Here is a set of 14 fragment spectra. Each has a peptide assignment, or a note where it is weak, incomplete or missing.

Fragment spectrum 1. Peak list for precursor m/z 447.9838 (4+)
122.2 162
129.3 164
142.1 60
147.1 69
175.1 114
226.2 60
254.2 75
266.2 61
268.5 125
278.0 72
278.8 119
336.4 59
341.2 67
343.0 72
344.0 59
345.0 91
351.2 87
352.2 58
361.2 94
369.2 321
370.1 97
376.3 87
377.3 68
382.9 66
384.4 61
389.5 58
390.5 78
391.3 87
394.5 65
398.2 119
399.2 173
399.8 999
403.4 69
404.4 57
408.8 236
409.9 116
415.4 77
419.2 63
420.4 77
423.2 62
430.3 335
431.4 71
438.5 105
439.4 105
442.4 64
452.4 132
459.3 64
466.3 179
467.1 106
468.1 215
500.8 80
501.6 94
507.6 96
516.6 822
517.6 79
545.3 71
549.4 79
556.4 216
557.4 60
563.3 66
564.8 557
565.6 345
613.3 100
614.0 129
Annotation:
y1: 147.1
b4-98: 369.2
b5-98: 466.3
y9(2+): 516.6
b6-98: 563.3
y10(2+): 564.8
y11(2+): 613.3
Best hit: STT(ph)PPPPPPRPPSRPK
Match confidence: about even, 50%
Next best: S(ph)TTPPPPPPRPPSRPK [less likely, 30%]; ST(ph)TPPPPPPRPPSRPK [less likely, 20%]

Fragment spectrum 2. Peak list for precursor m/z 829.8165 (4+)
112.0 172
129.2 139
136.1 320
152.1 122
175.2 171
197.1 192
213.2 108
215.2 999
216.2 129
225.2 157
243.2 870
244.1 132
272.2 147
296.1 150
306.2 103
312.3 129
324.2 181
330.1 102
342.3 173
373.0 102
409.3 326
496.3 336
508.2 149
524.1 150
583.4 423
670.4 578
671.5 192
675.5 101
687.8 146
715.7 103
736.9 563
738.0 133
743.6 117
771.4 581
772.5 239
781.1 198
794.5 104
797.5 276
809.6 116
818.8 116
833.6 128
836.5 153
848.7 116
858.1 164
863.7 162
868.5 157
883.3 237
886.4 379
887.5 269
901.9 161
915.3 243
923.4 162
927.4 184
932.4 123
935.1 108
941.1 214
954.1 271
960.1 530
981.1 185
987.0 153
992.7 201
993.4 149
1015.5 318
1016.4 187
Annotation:
y1: 175.2
a2: 215.2
b2-18: 225.2
b2: 243.2
y2: 312.3
b3-18: 324.2
b3: 342.3
y3: 409.3
y4: 496.3
y9(2+): 508.2
y5: 583.4
y6: 670.4
y6 13C: 671.5
y12(2+): 687.8
y7: 771.4
y7 13C: 772.5
y15(2+): 883.3
y8: 886.4
y9: 1015.5
Best hit: ELVGDTGSQEGDHEPS(ph)GS(ph)ETEEDTSSSPHR
Match confidence: less likely, 25%
Next best: ELVGDTGS(ph)QEGDHEPS(ph)GSETEEDTSSSPHR [less likely, 25%]; ELVGDT(ph)GSQEGDHEPS(ph)GSETEEDTSSSPHR [less likely, 15%]; ELVGDTGS(ph)QEGDHEPSGS(ph)ETEEDTSSSPHR [less likely, 15%]

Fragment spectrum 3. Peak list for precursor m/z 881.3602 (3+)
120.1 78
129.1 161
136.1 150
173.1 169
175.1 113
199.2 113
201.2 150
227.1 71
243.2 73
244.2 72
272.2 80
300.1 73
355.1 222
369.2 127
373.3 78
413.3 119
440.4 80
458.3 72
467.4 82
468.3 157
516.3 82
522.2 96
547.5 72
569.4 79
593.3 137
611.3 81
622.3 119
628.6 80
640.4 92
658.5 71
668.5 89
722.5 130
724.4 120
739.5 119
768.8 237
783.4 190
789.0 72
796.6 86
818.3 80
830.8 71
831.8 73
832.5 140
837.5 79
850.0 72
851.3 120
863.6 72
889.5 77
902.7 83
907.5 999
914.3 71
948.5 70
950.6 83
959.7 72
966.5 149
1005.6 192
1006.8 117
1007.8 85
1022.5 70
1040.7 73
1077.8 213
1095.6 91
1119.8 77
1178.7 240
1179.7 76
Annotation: none made
Best hit: unassigned

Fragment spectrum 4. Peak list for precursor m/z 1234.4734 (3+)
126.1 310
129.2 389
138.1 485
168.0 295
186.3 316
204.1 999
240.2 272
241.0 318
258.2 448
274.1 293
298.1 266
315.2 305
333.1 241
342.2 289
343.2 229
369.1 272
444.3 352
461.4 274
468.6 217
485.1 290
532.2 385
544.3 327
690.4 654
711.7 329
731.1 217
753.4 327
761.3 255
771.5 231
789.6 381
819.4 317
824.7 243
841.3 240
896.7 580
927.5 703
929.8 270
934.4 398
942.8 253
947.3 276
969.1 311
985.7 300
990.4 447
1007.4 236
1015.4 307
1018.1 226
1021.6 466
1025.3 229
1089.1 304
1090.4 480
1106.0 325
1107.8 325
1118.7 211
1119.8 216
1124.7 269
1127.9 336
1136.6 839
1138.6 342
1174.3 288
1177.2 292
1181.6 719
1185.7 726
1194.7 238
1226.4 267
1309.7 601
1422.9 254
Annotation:
y1-18: 129.2
y2: 204.1
b2-18: 240.2
b2: 258.2
b3-17: 298.1
b3: 315.2
y3: 333.1
y4: 461.4
y5: 532.2
b6: 544.3
y7: 690.4
b9-18: 771.5
b9: 789.6
y8: 819.4
y9: 934.4
y10: 1021.6
y11: 1181.6
y13: 1309.7
y14: 1422.9
Best hit: KEGGGDSSAS(ph)S(ph)PTEEEQEQGEIGAC(cam)SDEGTAQEGK
Match confidence: less likely, 35%
Next best: KEGGGDSS(ph)ASS(ph)PTEEEQEQGEIGAC(cam)SDEGTAQEGK [less likely, 20%]; KEGGGDS(ph)SASS(ph)PTEEEQEQGEIGAC(cam)SDEGTAQEGK [less likely, 15%]; KEGGGDSSASS(ph)PT(ph)EEEQEQGEIGAC(cam)SDEGTAQEGK [less likely, 5%]

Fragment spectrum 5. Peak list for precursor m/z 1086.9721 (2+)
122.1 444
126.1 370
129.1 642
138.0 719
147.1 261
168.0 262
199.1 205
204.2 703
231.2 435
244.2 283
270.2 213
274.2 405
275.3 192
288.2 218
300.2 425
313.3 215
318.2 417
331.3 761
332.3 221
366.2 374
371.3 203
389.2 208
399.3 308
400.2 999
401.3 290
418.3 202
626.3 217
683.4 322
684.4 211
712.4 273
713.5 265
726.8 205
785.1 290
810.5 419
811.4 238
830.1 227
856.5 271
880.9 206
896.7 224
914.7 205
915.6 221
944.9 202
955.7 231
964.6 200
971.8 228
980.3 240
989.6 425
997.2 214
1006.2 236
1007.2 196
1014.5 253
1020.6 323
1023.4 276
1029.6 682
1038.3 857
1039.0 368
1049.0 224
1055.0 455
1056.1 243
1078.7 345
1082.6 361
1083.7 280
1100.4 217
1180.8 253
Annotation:
y1-18: 129.1
y1: 147.1
b2: 231.2
b3-18: 300.2
y3-18: 313.3
b3: 318.2
y3: 331.3
a4: 389.2
b4-18: 399.3
y4-98: 400.2
y4-98 13C: 401.3
y5: 626.3
y7-98: 712.4
y15(2+): 785.1
y7: 810.5
y7 13C: 811.4
y9-98: 856.5
parent-98(2+): 1038.3
y11-98: 1082.6
y11: 1180.8
Best hit: TESVTSGPM(ox)SPEGSPSKS(ph)PSK
Match confidence: more likely than not, 75%
Next best: TESVTSGPM(ox)SPEGSPS(ph)KSPSK [less likely, 15%]

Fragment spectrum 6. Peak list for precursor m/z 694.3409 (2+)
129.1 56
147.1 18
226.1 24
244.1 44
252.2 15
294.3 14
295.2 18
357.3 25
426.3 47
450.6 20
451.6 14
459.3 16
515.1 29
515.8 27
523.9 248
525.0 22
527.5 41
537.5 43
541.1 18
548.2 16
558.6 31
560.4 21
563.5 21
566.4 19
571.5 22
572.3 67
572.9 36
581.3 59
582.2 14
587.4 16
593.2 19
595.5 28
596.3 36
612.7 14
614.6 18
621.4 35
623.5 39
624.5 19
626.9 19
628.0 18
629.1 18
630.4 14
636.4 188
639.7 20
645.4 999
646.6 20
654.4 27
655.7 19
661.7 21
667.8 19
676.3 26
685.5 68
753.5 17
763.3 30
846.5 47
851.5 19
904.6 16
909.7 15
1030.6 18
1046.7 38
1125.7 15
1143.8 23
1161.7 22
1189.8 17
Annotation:
y1-18: 129.1
b2-18: 226.1
b2: 244.1
b9-98(2+): 515.8
y9-98(2+): 523.9
b4: 537.5
b10-98(2+): 572.3
y10-98(2+): 581.3
parent-98(2+): 645.4
parent-18(2+): 685.5
b6: 763.3
b7-98: 846.5
y9-98: 1046.7
b10-98: 1143.8
y10-98: 1161.7
Best hit: KDHRPET(ph)PSIK
Match confidence: highly likely, 90%
Next best: KDHRPETPS(ph)IK [less likely, 10%]

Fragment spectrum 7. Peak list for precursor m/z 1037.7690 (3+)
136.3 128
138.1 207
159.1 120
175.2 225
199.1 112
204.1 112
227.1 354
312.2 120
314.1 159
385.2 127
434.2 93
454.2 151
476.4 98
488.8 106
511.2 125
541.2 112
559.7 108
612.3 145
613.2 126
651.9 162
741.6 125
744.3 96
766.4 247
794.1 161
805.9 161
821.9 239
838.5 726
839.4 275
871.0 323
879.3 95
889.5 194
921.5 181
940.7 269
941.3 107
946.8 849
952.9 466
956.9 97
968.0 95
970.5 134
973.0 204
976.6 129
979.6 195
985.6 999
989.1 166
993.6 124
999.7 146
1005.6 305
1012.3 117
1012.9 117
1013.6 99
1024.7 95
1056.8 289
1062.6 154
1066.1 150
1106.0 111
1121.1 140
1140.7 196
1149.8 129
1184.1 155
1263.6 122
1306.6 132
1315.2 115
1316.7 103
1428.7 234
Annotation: none made
Best hit: not identified

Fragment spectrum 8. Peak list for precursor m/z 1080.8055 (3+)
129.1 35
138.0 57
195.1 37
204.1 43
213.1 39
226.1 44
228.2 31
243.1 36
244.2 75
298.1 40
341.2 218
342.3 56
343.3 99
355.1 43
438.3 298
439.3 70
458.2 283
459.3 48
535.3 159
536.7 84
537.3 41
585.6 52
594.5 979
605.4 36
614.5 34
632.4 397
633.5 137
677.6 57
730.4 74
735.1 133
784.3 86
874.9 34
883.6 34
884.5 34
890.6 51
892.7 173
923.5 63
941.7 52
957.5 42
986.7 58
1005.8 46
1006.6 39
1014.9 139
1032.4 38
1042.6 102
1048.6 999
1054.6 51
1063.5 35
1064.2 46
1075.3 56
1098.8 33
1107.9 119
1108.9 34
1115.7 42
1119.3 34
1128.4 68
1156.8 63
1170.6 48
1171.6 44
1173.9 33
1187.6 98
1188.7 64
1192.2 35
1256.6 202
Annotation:
b2: 228.2
y2: 244.2
y3: 341.2
b3: 343.3
y4: 438.3
y4 13C: 439.3
b4: 458.2
b4 13C: 459.3
y5: 535.3
b9(2+): 536.7
b10(2+): 594.5
b5: 605.4
y6-18: 614.5
y6: 632.4
y6 13C: 633.5
b12-98(2+): 677.6
b13-98(2+): 735.1
b16-98(2+): 892.7
b16(2+): 941.7
b8: 957.5
y10: 986.7
parent-98(3+): 1048.6
b18(2+): 1063.5
b20-98(2+): 1107.9
y11: 1115.7
b10-17: 1170.6
b10: 1187.6
b10 13C: 1188.7
Best hit: RADDFPVRDDPS(ph)DVTDEDEGPAEPPPPPK
Match confidence: highly likely, 95%

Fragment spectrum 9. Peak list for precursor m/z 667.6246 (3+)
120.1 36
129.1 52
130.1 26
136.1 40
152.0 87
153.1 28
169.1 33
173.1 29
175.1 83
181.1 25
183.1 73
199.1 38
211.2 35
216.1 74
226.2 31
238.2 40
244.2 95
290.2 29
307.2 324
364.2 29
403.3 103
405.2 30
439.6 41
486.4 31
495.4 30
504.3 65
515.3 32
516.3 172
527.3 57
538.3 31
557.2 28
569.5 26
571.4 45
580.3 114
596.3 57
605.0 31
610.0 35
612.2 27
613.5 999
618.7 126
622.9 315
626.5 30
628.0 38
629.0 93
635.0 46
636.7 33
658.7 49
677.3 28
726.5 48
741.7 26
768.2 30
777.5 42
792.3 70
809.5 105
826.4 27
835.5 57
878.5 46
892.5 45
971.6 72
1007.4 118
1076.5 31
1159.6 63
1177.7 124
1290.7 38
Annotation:
immonium Y: 136.1
b3(2+): 152.0
y1: 175.1
b2-17: 199.1
b2: 216.1
y2: 290.2
y5(2+): 307.2
y3: 403.3
y7-98(2+): 405.2
b9(2+): 504.3
y4: 516.3
b5: 527.3
y5: 613.5
y6: 726.5
b7: 777.5
y7-98: 809.5
b8: 892.5
b9: 1007.4
Best hit: SQSSHSYDDST(ph)LPLIDR
Match confidence: more likely than not, 70%
Next best: SQSSHSYDDS(ph)TLPLIDR [less likely, 30%]

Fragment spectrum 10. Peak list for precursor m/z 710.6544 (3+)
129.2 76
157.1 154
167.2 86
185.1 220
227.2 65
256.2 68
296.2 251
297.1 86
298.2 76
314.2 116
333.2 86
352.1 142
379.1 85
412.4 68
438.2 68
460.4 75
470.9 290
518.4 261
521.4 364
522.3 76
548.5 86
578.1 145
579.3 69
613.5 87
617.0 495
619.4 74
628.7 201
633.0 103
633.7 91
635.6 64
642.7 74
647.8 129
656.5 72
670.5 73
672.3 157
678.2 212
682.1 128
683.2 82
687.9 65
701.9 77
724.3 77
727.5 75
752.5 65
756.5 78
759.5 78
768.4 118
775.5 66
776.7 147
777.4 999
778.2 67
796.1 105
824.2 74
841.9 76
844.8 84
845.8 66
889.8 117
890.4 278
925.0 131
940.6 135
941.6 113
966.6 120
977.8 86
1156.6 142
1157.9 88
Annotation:
a2 or y1-18: 157.1
b2-18 or y3(2+): 167.2
b2: 185.1
y3: 333.2
b3: 352.1
y7(2+): 379.1
y9(2+): 470.9
y15(3+): 518.4
y10(2+): 521.4
y5: 548.5
b5: 578.1
b5 13C: 579.3
y18-98(3+): 617.0
y6: 619.4
y12(2+): 628.7
y19(3+): 682.1
b13(2+): 687.9
y17(2+): 889.8
y9: 940.6
y11: 1156.6
Best hit: SPS(ph)PEPTVVDTPSHASQSAR
Match confidence: more likely than not, 80%
Next best: S(ph)PSPEPTVVDTPSHASQSAR [less likely, 15%]

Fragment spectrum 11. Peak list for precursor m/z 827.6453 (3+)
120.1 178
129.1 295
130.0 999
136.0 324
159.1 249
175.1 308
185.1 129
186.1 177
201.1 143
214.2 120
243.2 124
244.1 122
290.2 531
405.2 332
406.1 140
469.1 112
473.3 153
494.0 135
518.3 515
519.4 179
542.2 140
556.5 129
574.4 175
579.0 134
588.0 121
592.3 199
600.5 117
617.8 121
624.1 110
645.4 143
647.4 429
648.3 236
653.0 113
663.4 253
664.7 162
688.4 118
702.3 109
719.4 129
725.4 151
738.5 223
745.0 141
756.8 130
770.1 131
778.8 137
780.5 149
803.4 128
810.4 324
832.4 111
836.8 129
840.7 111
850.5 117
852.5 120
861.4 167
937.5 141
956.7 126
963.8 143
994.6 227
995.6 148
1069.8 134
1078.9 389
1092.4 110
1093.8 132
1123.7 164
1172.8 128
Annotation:
immonium F: 120.1
immonium Y: 136.0
immonium W: 159.1
y1: 175.1
b2: 243.2
y2: 290.2
y3: 405.2
b4-18: 473.3
y4: 518.3
y4 13C: 519.4
b5-18: 574.4
b5: 592.3
b6-18: 645.4
y5: 647.4
y5 13C: 648.3
b6: 663.4
b12(2+): 778.8
y6: 810.4
b7-17: 832.4
b13(2+): 836.8
y8: 1092.4
Best hit: KNTFTAWS(ph)DEES(ph)DYEIDDR
Match confidence: almost certain, 98%

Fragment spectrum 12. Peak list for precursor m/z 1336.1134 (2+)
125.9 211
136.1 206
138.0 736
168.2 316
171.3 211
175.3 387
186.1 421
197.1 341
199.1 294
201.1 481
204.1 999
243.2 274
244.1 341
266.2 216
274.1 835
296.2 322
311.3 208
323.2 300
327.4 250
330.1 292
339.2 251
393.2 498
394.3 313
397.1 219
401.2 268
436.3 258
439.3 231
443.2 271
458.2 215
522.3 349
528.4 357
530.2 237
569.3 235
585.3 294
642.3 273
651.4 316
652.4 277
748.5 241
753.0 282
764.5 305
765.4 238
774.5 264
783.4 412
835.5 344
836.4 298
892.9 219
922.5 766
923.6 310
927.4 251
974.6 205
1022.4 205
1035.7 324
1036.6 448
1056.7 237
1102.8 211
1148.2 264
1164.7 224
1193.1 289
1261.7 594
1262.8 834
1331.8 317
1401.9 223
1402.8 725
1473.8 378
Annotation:
y1: 175.3
b2: 201.1
b3-18: 296.2
y3: 393.2
b4: 443.2
y4: 522.3
b5: 530.2
b6-17: 642.3
y5: 651.4
y6: 764.5
y7: 835.5
y8: 922.5
y8 13C: 923.6
y9: 1035.7
y10: 1164.7
y11: 1261.7
y13-98: 1401.9
Best hit: LSLESEGAGEGAAAS(ph)PELSALEEAFR
Match confidence: almost certain, 98%

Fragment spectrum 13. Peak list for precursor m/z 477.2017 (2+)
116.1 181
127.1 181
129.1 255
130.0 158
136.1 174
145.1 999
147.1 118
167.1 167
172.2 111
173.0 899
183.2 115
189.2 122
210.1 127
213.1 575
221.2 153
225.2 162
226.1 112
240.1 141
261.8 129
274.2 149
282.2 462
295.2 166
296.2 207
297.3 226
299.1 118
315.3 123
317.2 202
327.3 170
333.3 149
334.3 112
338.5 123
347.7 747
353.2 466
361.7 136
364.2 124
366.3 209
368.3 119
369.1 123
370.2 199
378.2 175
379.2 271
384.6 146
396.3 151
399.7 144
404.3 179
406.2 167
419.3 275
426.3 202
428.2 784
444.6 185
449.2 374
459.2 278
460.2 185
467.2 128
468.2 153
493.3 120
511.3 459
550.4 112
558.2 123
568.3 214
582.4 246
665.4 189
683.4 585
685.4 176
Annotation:
y1: 116.1
a2: 145.1
b2: 173.0
y2: 213.1
b3: 274.2
y3-98: 282.2
a4: 317.2
y4-98: 353.2
parent-98(2+): 428.2
parent-18(2+): 468.2
y6-98: 511.3
y7-98: 582.4
y8-98: 683.4
Best hit: TATAGTAS(ph)PP
Match confidence: highly likely, 95%

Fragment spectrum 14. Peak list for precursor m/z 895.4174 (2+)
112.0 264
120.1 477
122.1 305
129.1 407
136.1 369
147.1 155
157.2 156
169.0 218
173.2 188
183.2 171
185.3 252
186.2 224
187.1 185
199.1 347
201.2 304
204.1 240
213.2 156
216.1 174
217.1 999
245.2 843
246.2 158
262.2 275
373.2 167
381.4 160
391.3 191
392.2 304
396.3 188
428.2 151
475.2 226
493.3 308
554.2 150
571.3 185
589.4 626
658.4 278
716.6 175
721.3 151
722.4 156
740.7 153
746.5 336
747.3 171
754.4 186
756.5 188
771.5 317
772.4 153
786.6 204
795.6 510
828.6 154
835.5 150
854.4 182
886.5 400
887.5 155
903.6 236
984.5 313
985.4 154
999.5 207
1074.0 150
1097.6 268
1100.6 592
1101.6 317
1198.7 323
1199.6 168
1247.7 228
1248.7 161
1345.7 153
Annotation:
immonium F: 120.1
y1-18: 129.1
y1: 147.1
a2: 173.2
b2-18: 183.2
b2: 201.2
y2-17: 245.2
y2: 262.2
y3-18: 373.2
y3: 391.3
y5-18: 571.3
y5: 589.4
y6-98: 658.4
y13-98(2+): 746.5
y6: 756.5
y7-98: 771.5
y7-98 13C: 772.4
y13-18(2+): 786.6
y13(2+): 795.6
b8-18: 903.6
y8: 984.5
y8 13C: 985.4
y9-98: 999.5
y9: 1097.6
y10-98: 1100.6
y10-98 13C: 1101.6
y10: 1198.7
y10 13C: 1199.6
y11-98: 1247.7
y11-98 13C: 1248.7
y11: 1345.7
Best hit: LSPFFTLDLS(ph)PTEDK
Match confidence: almost certain, 98%

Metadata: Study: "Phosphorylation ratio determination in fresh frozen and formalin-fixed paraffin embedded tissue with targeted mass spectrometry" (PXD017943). Derived from Homo sapiens. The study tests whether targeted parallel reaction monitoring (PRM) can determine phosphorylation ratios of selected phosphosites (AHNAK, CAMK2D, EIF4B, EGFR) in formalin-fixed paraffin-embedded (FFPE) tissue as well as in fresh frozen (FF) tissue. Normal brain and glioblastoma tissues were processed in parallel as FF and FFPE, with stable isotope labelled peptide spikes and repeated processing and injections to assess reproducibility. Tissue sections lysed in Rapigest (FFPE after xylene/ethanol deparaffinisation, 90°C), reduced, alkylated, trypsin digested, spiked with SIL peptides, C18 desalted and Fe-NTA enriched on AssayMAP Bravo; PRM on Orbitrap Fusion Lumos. Acquired on Orbitrap Fusion Lumos. Fragments were measured at unit resolution, so match them within 0.5 m/z.